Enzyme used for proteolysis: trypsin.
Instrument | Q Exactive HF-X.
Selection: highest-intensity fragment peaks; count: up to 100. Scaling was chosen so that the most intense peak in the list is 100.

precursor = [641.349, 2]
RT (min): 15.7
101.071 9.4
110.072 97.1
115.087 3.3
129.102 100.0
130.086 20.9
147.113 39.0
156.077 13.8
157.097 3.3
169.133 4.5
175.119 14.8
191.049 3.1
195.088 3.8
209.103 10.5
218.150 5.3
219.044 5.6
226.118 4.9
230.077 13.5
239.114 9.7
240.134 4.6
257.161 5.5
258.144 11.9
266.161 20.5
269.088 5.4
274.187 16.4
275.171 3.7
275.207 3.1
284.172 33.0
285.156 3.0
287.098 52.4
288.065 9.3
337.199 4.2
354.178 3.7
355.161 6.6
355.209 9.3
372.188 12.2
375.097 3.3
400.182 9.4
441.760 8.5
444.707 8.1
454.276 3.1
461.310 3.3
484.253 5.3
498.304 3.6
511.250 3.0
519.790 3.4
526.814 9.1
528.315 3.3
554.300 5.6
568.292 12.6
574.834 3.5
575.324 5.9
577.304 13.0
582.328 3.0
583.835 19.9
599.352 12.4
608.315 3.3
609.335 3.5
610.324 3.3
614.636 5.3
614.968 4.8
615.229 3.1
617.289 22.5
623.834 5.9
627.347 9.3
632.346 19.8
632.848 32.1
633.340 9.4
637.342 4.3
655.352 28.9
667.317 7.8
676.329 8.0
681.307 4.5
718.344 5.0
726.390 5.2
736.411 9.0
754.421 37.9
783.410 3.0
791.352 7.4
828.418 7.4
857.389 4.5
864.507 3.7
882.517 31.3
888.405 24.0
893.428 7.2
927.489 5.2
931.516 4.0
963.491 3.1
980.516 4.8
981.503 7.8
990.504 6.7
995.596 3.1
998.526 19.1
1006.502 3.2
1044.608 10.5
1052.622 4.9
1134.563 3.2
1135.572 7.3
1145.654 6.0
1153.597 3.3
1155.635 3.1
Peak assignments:
110.072	H immonium
129.102	y(1)-18
130.086	y(1)-17
147.113	y(1)
209.103	internal AH
230.077	b(2)
266.161	y(2)-18
269.088	b(3)-18
284.172	y(2)
285.156	internal NGL
287.098	b(3)
337.199	y(3)-18
355.209	y(3)
372.188	a(4)
400.182	b(4)
441.760	y(8)^2+
454.276	y(4)
498.304	y(9)^2+
511.250	b(5)-17
526.814	y(10)^2+
568.292	b(11)^2+
574.834	y(11)-18^2+
575.324	y(11)-17^2+
583.835	y(11)^2+
599.352	a(6)
609.335	b(6)-18
610.324	b(6)-17
627.347	b(6)
632.346	parent-18^2+
637.342	y(6)-18
655.352	y(6)
736.411	y(7)-18
754.421	y(7)
828.418	b(8)
864.507	y(8)-18
882.517	y(8)
927.489	b(9)
980.516	b(10)-18
981.503	b(10)-17
995.596	y(9)
998.526	b(10)
1052.622	y(10)
ID: DNGLKVSNVAHK
Probability correct: 99%
Competing matches: none in contention
Formula: C54H92N18O18
Theoretical neutral mass: 1280.6837 Da
Precursor neutral mass: 1280.683 Da
Residues whose order the peaks leave open: S7-N8